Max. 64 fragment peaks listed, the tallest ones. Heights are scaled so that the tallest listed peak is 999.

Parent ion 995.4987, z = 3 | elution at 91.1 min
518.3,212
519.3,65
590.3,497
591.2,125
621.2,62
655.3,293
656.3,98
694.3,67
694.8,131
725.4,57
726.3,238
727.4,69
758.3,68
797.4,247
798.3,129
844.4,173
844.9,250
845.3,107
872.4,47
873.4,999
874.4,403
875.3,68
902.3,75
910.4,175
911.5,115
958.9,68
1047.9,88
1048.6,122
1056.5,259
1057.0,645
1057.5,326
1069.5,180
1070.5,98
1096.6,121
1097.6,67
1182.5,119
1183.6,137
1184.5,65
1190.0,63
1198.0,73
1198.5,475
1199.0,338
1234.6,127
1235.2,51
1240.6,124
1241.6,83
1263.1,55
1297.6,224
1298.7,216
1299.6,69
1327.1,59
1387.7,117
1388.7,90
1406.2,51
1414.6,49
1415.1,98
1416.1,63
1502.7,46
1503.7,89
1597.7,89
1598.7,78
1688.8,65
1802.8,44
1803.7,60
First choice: [+304.2071]-GLDPADPVLDGQDFGSWLAAHGQSAR (secure, 99%)
Modified residues: a TMTpro tag on the N-terminus | Calculated monoisotopic mass: 2983.4749 Da | Precursor error: -0.2 ppm | Matched intensity: 77% | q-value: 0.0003 | Taxon: Streptomyces formicae | Precursor neutral mass: 2983.474 Da | Residues whose order the peaks leave open: G1-D3, P4-A5, P7-V8, G11-Q12, S24-A25
Annotation: 518.3 y5 | 655.3 y6 | 726.3 y7 | 797.4 y8 | 910.4 y9 | 1096.6 y10 | 1183.6 y11 | 1240.6 y12 | 1387.7 y13 | 694.8 y13^2+ | 1502.7 y14 | 844.9 y16^2+ | 1802.8 y17 | 958.9 y18^2+ | 1057.0 y20^2+ | 1198.5 y23^2+ | 590.3 b3 | 758.3 b5 | 873.4 b6 | 1069.5 b8 | 1182.5 b9 | 1297.6 b10 | 1597.7 b13 | 1234.6 b21^2+ | 1263.1 b22^2+ | 1327.1 b23^2+ | 1406.2 b25^2+ | 1047.9 y20-NH3^2+ or y20-H2O^2+ | 519.3 y5 isotope | 591.2 b3 isotope | 656.3 y6 isotope | 727.4 y7 isotope | 798.3 y8 isotope | 874.4 b6 isotope | 911.5 y9 isotope | 1070.5 b8 isotope | 1097.6 y10 isotope | 1184.5 y11 isotope | 1241.6 y12 isotope | 1298.7 b10 isotope | 1388.7 y13 isotope | 1598.7 b13 isotope | 1803.7 y17 isotope

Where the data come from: The sample was taken from Streptomyces formicae. Experimental condition: material: whole-cell biomass; medium: SFM agar; time: 5 days growth. For digestion, trypsin was used. MS instrument: Orbitrap Eclipse | fragmentation: CID. The fragment scans are low resolution (about ±0.5 m/z).